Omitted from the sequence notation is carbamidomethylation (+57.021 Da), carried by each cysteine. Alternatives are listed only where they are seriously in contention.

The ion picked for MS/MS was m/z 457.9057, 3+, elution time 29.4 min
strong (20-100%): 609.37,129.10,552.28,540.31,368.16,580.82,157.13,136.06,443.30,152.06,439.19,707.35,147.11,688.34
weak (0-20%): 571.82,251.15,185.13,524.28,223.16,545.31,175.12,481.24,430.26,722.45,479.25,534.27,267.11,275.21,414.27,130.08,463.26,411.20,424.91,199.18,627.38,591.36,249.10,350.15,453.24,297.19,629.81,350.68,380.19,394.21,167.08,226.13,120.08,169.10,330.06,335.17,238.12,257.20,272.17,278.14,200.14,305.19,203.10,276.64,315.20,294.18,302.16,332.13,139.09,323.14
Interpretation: IATEHIPS[Phospho]PAKK (prob. 0.99)
PTMs: phosphorylation on S8; Precursor mass error: -0.5 ppm; Bonds covered: 8 of 11; From protein: Hydroxymethylglutaryl-CoA synthase, cytoplasmic (HMGCS1, Q01581); Location: 488-499; Measured neutral mass: 1370.695 Da
Annotation: 609.37: y6-H3PO4 | 129.10: y1-H2O | 552.28: b5 | 368.16: internal-TEH | 580.82: y11-H3PO4^2 | 157.13: a2 | 443.30: y4 | 439.19: internal-ATEH | 707.35: y6 | 147.11: y1 | 251.15: internal-HI | 185.13: b2 | 524.28: a5 | 223.16: internal-HI-CO | 545.31: y10-H3PO4^2 | 430.26: y8-H3PO4^2 | 722.45: y7-H3PO4 | 479.25: y8^2 | 534.27: b5-H2O | 267.11: internal-EH | 275.21: y2 | 130.08: y1-NH3 | 249.10: internal-EH-H2O | 350.15: internal-TEH-H2O | 297.19: internal-PAK | 629.81: y11^2 | 380.19: internal-EHI | 169.10: internal-PA | 257.20: y2-H2O | 200.14: internal-AK | 305.19: y6-H3PO4^2 | 276.64: b5^2

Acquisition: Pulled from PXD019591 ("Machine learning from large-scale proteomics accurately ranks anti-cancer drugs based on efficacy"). Species sampled: Homo sapiens. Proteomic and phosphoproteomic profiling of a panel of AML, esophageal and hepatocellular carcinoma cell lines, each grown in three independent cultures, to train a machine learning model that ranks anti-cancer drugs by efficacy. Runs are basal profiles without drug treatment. Sample conditions: material: cancer cell line. The protease used was trypsin. Measured on Q Exactive Plus.